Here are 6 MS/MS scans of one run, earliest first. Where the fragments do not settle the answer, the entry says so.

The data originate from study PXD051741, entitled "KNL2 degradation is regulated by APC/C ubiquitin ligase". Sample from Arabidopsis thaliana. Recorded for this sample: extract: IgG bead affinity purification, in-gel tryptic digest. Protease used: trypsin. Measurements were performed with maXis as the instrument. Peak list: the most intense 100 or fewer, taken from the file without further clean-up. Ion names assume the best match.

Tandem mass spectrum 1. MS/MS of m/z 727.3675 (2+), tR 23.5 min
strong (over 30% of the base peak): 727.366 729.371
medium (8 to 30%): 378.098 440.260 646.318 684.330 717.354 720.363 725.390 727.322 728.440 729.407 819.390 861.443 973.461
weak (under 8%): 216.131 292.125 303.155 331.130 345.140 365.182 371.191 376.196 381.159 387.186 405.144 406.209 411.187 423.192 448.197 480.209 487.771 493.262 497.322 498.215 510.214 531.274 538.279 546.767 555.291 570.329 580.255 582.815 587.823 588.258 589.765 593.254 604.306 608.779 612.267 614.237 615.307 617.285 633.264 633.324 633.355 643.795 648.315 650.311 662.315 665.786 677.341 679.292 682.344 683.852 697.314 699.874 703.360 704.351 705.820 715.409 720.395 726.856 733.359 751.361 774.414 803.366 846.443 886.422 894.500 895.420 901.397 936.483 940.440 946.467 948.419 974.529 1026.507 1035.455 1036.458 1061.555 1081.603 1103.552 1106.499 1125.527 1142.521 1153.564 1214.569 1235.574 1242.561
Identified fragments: none made
Peptide: no peptide assigned

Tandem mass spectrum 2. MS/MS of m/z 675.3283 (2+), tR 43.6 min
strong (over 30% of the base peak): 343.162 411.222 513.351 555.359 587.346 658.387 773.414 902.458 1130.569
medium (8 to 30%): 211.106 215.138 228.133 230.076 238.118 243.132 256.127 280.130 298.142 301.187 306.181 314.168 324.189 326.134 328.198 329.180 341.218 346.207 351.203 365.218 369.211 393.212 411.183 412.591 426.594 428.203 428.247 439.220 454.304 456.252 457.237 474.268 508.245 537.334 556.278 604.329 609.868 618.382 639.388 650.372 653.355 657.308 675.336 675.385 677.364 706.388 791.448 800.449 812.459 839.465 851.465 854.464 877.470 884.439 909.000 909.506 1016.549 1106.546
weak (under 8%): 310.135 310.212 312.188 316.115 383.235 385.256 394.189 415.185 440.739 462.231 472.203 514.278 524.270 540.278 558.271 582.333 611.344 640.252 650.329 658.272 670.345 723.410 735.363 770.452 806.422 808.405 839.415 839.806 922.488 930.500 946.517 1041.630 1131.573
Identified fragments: none made
Peptide: not identified

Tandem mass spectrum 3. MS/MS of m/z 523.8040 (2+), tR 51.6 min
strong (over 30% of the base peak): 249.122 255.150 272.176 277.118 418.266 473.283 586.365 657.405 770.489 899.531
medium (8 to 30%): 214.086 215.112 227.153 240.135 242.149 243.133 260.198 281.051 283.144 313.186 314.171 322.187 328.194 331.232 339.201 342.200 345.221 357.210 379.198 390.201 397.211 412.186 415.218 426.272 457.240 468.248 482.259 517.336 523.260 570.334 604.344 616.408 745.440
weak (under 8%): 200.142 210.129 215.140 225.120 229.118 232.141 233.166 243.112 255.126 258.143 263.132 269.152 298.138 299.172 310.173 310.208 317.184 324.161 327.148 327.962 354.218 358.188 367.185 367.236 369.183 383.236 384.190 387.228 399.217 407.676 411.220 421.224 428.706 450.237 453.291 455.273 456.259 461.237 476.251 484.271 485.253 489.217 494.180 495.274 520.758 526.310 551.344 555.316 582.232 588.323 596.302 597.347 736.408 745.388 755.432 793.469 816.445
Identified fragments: 232.14 y2 +GR, 345.22 y3 +L, 473.28 y4 +Q, 586.37 y5 +I, 657.41 y6 +A, 770.49 y7 +L, 899.53 y8 +E, 277.12 b2 +FE, 390.20 b3 +L, 461.24 b4 +A, 215.11 y2-NH3, 328.19 y3-NH3, 455.27 y4-H2O, 456.26 y4-NH3, 249.12 a2, 299.17 internal-QLG, 313.19 internal-AIQ, 314.17 internal-ELA, 426.27 internal-LAIQ
Peptide: FELAIQLGR (secure, 98%)
Calculated monoisotopic mass: 1045.5920 Da | Residues whose order the peaks leave open: G8-R9
Likely interfering peptide: WLEVVSALK (2+), giving 260.20 y2, 331.23 y3, 418.27 y4, 517.34 y5, 745.44 y7

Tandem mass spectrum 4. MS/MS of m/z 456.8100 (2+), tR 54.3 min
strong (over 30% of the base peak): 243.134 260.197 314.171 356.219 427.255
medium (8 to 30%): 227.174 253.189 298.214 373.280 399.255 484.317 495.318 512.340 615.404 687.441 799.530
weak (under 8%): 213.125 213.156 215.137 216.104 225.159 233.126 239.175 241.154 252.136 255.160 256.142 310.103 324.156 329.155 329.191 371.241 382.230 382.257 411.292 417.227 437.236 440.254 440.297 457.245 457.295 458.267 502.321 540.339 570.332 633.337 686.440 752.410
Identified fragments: 260.20 y2 +LK, 373.28 y3 +L, 502.32 y4 +E, 615.40 y5 +L, 686.44 y6 +A, 799.53 y7 +L, 227.17 b2 +IL, 298.21 b3 +A, 411.29 b4 +L, 540.34 b5 +E, 484.32 y4-H2O, 512.34 a5, 314.17 internal-ALE, 356.22 internal-LEL, 427.26 internal-LALE
Peptide: ILALELLK (probable, 95%)
Calculated monoisotopic mass: 911.6056 Da | Residues whose order the peaks leave open: L7-K8

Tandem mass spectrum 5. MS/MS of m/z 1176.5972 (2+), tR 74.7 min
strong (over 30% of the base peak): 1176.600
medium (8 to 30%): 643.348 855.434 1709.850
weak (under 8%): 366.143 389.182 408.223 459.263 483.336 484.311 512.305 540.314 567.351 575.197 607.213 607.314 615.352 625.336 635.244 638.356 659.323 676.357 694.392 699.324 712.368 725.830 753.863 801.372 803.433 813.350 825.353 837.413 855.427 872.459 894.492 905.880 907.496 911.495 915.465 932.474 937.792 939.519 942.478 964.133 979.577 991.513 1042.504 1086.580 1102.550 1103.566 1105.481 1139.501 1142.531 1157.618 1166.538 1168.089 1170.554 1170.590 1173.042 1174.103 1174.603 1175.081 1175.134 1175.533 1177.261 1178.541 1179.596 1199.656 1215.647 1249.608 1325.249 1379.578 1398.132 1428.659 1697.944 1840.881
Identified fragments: none made
Peptide: not identified

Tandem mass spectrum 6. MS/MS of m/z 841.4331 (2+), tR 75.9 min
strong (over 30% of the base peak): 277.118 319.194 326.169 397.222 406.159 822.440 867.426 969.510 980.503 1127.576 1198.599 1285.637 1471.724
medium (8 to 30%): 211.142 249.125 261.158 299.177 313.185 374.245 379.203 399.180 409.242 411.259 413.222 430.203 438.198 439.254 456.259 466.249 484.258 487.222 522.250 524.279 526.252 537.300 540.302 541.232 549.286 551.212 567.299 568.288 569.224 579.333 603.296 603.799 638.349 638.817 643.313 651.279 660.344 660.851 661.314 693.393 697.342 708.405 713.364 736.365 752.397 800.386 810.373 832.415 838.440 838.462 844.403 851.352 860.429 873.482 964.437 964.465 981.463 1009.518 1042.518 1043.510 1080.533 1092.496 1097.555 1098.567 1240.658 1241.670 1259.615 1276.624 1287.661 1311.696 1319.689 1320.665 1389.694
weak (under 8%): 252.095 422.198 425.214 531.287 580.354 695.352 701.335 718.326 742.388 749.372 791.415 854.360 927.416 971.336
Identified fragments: none made
Peptide: unknown